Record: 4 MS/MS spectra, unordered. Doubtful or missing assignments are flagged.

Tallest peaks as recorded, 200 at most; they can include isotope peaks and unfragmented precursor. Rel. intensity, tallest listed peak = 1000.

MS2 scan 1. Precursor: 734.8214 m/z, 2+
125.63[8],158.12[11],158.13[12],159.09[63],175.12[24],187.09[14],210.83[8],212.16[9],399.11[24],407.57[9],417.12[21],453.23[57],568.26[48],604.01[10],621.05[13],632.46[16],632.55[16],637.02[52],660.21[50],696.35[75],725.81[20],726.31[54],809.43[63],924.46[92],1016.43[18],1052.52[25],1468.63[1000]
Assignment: C(+39.99)SWQDLKDFMR
Confidence: moderate
Could also be: n/a
Peak labels:
m/z 175.12: y1
m/z 453.23: y3
m/z 568.26: y4
m/z 696.35: y5
m/z 809.43: y6
m/z 924.46: y7
m/z 1052.52: y8
m/z 417.12: b3
m/z 660.21: b5
m/z 1016.43: b8
m/z 399.11: b3-H2O
m/z 725.81: precursor-H2O++
m/z 726.31: precursor-NH3++
m/z 1468.63: precursor
m/z 159.09: Imm-W

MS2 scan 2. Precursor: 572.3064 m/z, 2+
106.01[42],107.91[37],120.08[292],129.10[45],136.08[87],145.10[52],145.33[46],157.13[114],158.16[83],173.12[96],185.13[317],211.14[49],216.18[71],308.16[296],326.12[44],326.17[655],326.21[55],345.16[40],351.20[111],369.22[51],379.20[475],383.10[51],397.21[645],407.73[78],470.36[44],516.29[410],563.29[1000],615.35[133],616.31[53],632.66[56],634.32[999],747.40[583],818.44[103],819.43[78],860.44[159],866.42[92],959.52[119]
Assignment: IPDALSERDK
Confidence: very weak
Could also be: n/a
Peak labels:
m/z 634.32: y5
m/z 747.40: y6
m/z 818.44: y7
m/z 211.14: b2
m/z 326.17: b3
m/z 397.21: b4
m/z 129.10: y1-H2O
m/z 616.31: y5-H2O
m/z 308.16: b3-H2O
m/z 379.20: b4-H2O
m/z 369.22: a4
m/z 157.13: int(AL-CO)
m/z 185.13: int(AL)

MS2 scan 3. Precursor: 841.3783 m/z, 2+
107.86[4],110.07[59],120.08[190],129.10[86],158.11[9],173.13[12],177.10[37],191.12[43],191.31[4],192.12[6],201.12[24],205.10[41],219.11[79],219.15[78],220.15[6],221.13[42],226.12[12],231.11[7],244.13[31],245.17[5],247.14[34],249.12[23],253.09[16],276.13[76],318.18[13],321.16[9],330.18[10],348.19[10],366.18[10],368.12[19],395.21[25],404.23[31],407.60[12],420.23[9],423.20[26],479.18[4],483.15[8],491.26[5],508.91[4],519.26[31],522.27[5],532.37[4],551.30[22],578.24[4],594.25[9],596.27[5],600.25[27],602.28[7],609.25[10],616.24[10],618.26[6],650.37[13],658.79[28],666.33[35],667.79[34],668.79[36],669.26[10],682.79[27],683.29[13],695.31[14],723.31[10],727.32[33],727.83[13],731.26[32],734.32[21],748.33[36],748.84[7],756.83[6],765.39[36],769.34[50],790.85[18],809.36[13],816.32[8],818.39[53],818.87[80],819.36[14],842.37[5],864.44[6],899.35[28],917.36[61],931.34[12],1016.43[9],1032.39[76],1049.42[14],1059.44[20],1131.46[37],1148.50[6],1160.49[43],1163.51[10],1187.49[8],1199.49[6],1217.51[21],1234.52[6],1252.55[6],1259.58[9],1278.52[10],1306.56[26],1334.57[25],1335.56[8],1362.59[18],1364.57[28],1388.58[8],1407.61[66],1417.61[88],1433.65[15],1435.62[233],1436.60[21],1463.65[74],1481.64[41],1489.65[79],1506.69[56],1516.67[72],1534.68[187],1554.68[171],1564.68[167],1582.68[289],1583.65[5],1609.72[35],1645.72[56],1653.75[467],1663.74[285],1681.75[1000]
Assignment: unidentified

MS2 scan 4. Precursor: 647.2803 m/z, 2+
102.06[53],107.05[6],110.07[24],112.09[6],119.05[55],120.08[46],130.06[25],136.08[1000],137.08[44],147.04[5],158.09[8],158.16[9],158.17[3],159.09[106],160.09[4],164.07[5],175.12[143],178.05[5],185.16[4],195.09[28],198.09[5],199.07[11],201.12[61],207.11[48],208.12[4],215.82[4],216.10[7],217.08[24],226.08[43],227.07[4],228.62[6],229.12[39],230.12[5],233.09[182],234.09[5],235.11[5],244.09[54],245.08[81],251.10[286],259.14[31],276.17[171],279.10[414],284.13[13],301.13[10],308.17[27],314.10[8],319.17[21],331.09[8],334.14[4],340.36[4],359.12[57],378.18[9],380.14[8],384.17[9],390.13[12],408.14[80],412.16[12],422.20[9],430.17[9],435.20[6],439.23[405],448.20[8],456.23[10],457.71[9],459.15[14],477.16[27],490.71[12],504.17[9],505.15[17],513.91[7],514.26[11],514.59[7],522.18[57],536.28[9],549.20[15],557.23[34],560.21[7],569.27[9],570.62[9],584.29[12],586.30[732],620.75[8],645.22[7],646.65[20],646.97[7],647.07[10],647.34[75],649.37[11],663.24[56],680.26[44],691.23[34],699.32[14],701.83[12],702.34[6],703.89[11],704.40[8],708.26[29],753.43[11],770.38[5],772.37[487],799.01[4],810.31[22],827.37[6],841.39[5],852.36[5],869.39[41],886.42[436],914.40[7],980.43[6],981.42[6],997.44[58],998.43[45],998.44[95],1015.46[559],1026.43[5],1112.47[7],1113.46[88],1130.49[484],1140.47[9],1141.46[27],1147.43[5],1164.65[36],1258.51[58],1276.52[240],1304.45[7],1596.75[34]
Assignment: YDENWFYTR
Confidence: very strong
Could also be: n/a
Modified residues: none
Error: -0.1 ppm
Organism: Homo sapiens
Cleavage: one end was not made by the enzyme
Order taken from the database: none
Peak labels:
m/z 175.12: y1
m/z 276.17: y2
m/z 439.23: y3
m/z 586.30: y4
m/z 772.37: y5
m/z 886.42: y6
m/z 1015.46: y7
m/z 1130.49: y8
m/z 279.10: b2
m/z 408.14: b3
m/z 522.18: b4
m/z 708.26: b5
m/z 158.09: y1-NH3
m/z 259.14: y2-NH3
m/z 422.20: y3-NH3
m/z 569.27: y4-NH3
m/z 378.18: y5-NH3++
m/z 869.39: y6-NH3
m/z 435.20: y6-NH3++
m/z 997.44: y7-H2O
m/z 998.44: y7-NH3
m/z 1112.47: y8-H2O
m/z 1113.46: y8-NH3
m/z 557.23: y8-NH3++
m/z 390.13: b3-H2O
m/z 504.17: b4-H2O
m/z 505.15: b4-NH3
m/z 691.23: b5-NH3
m/z 251.10: a2
m/z 380.14: a3
m/z 216.10: int(EN-CO)
m/z 217.08: int(DE-CO)
m/z 226.08: int(EN-H2O)
m/z 227.07: int(DE-H2O)
m/z 244.09: int(EN)
m/z 245.08: int(DE)
m/z 301.13: int(NW)
m/z 359.12: int(DEN)
m/z 412.16: int(ENW-H2O)
m/z 430.17: int(ENW)
m/z 448.20: int(NWF)
m/z 102.06: Imm-E
m/z 112.09: Imm-R-NH3
m/z 120.08: Imm-F
m/z 136.08: Imm-Y
m/z 159.09: Imm-W
m/z 137.08: Imm-Y iso1
m/z 160.09: Imm-W iso1

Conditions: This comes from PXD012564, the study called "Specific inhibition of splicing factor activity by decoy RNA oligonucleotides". This one is from Homo sapiens. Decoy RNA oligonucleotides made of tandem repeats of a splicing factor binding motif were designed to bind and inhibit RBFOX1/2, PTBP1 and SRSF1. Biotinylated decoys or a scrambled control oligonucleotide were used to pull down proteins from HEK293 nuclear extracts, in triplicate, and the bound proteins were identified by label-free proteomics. The proteins were cleaved with trypsin. MS used: Q Exactive. Fragment m/z values are singly charged equivalents where a charge could be assigned, and as recorded otherwise.